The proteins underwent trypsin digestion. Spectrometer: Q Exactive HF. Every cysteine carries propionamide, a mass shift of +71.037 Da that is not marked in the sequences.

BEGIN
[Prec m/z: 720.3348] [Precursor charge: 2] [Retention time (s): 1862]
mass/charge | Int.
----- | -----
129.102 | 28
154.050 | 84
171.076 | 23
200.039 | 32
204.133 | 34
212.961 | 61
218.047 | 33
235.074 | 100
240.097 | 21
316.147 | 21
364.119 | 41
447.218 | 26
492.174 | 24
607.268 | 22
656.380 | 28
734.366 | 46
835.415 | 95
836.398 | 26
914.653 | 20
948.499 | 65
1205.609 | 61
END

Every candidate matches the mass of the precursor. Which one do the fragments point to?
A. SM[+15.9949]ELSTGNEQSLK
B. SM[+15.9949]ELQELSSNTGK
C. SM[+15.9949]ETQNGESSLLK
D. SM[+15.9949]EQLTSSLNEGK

D - SM[+15.9949]EQLTSSLNEGK.

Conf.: confident
Ion assignments: 129.102: y1-H2O; 171.076: b2-CH4SO; 204.133: y2; 235.074: b2; 316.147: y3-NH3; 364.119: b3; 447.218: y4; 492.174: b4; 734.366: y7; 835.415: y8; 948.499: y9; 1205.609: y11